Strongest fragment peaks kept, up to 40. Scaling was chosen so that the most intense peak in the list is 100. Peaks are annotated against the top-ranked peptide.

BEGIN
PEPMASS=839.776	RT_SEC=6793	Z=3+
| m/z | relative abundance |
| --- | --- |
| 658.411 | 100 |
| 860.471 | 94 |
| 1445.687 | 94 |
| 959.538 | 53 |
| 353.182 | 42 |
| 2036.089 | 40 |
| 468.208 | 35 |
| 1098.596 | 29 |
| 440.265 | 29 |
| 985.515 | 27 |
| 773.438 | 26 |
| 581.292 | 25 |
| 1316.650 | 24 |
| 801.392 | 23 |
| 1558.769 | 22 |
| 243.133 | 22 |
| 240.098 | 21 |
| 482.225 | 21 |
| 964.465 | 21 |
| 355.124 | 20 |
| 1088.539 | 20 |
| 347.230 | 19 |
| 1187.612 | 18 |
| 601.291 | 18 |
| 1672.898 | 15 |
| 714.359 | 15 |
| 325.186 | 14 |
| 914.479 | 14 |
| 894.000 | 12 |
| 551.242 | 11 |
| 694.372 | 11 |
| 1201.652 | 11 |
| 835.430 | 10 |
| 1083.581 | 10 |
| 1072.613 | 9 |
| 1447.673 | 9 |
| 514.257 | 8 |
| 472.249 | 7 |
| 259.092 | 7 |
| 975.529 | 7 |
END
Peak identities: 658.411 -> y6; 860.471 -> y8; 1445.687 -> b12; 959.538 -> y9; 353.182 -> b3; 2036.089 -> y18; 773.438 -> y7; 1316.650 -> b11; 1558.769 -> b13; 243.133 -> int(LE); 240.098 -> b2; 482.225 -> b4; 1088.539 -> b9; 347.230 -> y3; 1187.612 -> b10; 1672.898 -> y15; 325.186 -> a3; 551.242 -> b5-H2O; 1201.652 -> y11; 1072.613 -> y10; 514.257 -> int(RVEE); 472.249 -> int(SRVE); 259.092 -> int(EE)
Sequence: (-17.03)-QQLESYISRVEEIVSDPTLSLK (very high)
Theoretical neutral mass: 2516.3010 Da; Backbone bonds with an ion: 13 of 21; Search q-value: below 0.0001; Protein: non-chaperonin molecular chaperone ATPase (SMACR_04972, A0A8S8ZGD3); Protein positions: 630-651; Neutral mass: 2516.306 Da; Stretches of unproven order: Q1-Q2, S5-I7, S8-R9, P17-L19, S20-K22

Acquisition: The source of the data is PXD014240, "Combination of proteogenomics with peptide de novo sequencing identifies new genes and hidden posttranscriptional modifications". The sample was obtained from Sordaria macrospora. The sample: strain: R19027 (wild type); genotype: wild type; genome: PRJNA391581; material: mycelium; time: 7 days; medium: BMM liquid medium; method: trypsin digestion, pH 8. Digestion was done with trypsin.